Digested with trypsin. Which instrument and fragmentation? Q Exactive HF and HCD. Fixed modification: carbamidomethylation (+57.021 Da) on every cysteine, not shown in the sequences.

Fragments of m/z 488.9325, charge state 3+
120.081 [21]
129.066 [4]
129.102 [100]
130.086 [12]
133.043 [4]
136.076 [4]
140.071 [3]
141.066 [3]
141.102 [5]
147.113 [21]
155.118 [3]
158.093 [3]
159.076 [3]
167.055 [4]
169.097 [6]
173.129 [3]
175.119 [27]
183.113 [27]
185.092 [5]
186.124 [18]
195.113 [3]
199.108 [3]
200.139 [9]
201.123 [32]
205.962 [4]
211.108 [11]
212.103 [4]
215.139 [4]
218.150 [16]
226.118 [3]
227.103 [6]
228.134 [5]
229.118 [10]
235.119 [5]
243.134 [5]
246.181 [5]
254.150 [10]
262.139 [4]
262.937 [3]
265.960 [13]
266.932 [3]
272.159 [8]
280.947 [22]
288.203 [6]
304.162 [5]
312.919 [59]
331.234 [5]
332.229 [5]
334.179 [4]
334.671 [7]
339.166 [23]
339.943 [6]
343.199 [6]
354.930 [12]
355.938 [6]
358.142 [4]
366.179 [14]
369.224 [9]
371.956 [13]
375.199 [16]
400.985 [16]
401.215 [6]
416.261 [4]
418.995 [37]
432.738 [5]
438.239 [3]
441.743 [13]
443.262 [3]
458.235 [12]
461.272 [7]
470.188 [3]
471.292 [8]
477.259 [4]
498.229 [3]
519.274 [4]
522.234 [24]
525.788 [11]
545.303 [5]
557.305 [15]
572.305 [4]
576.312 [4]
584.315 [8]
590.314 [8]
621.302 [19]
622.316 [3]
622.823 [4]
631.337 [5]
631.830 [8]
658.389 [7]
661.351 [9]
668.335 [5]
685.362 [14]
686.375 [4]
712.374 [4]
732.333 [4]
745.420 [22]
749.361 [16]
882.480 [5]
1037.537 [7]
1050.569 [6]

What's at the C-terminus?
Arginine [R].

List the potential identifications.
GKQTPAHSLEQLR
Chance of being right: 0.90
Other contenders: none

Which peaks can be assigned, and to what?
- y1, 175.119
- y2, 288.203
- y3, 416.261
- y4, 545.303
- y5, 658.389
- y6, 745.420
- y7, 882.480
- y7^2+, 441.743
- y8^2+, 477.259
- y9, 1050.569
- y9^2+, 525.788
- y10^2+, 576.312
- b2, 186.124
- y1-NH3, 158.093
- y7-H2O^2+, 432.738
- y11-H2O^2+, 631.337
- y11-NH3^2+, 631.830
- b2-NH3, 169.097

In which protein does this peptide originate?
Oocyte-expressed protein homolog (OOEP, A6NGQ2), residues 13 to 25.